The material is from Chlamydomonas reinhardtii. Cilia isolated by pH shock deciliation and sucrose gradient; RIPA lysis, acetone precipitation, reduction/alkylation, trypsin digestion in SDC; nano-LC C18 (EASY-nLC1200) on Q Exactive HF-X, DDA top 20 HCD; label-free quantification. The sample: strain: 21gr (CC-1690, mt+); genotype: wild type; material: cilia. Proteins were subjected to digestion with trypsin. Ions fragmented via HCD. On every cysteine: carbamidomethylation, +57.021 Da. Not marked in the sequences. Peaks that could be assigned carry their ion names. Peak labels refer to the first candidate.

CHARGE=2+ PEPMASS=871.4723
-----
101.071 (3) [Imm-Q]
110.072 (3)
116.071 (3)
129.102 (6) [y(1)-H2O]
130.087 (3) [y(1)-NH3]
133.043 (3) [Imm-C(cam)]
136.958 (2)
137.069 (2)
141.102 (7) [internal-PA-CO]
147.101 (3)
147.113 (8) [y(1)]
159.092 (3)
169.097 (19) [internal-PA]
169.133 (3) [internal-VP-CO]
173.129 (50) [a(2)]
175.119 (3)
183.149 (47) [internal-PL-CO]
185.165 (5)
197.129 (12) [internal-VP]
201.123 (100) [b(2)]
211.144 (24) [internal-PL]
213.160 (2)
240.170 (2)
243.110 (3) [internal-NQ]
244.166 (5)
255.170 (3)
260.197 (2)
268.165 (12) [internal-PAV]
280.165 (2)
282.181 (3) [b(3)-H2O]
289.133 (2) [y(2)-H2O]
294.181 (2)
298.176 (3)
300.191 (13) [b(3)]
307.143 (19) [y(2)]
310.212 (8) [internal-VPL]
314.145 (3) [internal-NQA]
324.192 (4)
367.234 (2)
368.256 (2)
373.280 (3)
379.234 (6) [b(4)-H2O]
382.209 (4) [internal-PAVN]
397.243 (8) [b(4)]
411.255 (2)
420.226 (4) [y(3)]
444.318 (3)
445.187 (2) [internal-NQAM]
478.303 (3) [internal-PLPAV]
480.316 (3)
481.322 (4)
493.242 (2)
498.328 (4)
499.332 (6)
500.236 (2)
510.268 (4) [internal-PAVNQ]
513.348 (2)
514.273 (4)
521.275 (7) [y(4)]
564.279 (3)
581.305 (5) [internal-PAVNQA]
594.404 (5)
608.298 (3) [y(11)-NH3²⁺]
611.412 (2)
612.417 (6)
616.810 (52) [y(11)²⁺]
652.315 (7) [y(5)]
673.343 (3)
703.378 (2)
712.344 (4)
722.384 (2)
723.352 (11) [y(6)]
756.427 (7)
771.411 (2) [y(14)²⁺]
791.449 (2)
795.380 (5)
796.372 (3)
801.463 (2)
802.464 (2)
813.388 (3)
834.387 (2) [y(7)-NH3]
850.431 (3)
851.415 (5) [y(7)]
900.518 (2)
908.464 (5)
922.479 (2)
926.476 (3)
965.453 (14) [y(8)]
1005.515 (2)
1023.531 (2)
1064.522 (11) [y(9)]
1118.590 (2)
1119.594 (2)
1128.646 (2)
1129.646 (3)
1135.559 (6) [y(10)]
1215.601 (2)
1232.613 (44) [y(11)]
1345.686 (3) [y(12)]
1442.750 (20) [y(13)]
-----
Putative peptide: TVVPLPAVNQAMTICK
Probability correct: 99%
Modifications: only the fixed ones; Chemical formula: C76H132N20O22S2; Calculated monoisotopic mass: 1740.9266 Da; Backbone bonds with an ion: 14 of 15; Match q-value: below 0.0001; Observed mass: 1740.930 Da; Order not fixed by the main ion series: T1-V2